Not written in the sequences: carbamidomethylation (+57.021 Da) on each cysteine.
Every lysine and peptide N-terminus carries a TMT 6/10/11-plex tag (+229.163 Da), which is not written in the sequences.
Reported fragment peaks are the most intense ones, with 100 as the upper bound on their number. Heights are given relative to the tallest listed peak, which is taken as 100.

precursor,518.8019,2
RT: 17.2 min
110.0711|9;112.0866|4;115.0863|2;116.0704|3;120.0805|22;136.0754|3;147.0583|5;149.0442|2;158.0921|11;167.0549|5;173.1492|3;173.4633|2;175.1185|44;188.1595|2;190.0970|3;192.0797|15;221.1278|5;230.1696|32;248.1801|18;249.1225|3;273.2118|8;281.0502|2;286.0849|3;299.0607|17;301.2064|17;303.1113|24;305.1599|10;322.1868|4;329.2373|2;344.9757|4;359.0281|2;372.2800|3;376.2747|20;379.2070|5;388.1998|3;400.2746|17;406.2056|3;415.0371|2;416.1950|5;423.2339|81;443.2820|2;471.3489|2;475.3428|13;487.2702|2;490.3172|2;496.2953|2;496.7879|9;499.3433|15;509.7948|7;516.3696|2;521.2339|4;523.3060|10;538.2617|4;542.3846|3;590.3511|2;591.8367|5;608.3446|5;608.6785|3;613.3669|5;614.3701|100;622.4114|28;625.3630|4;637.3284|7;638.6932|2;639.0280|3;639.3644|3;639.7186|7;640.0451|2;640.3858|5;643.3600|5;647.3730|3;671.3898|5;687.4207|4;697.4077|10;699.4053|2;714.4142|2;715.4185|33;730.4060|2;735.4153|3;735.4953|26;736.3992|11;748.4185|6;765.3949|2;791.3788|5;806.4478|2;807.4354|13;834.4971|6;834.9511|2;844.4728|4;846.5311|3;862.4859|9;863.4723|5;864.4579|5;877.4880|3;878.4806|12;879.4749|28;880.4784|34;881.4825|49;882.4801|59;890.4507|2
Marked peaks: y1 +R at 175.1185 | y2 +F at 322.1868 | y3 +T at 423.2339 | y4 +D at 538.2617 | y5 +V at 637.3284 | y6 +V at 736.3992 | b1 +A at 301.2064 | b2 +V at 400.2746 | b3 +V at 499.3433 | b4 +D at 614.3701 | b5 +T at 715.4185 | b6 +F at 862.4859 | y1-NH3 at 158.0921 | y2-NH3 at 305.1599 | y3-NH3 at 406.2056 | y4-NH3 at 521.2339 | b5-H2O at 697.4077 | b6-H2O at 844.4728 | a1 at 273.2118 | a2 at 372.2800 | a3 at 471.3489 | a5 at 687.4207 | precursor-H2O++ at 509.7948 | int(TF-CO) at 221.1278 | int(TF) at 249.1225 | imm R-NH3 at 112.0866 | imm F at 120.0805 | cleaved tag at 230.1696
Rank 1: AVVDTFR
Est. probability: 99%
Formula: C44[13C]4H78N11[15N]O13; Explained intensity: 45%; Bonds covered: 6 of 6; Protein: Glucoamylase (CTHT_0020730, G0S3E5); Organism: Chaetomium thermophilum; Order not shown by the fragments: none

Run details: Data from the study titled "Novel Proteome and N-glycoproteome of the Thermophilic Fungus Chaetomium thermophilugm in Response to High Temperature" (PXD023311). The origin of the sample is Thermochaetoides thermophila. Sample conditions: strain: CGMCC 3.17990; material: mycelium; medium: CCM medium; time: 3 days growth; temperature: 30, 50 and 55 °C mixed in one TMT set; fraction: 9. Peptides were generated by digestion with trypsin. The fragmentation method was HCD, and the measurements were made on Q Exactive Plus.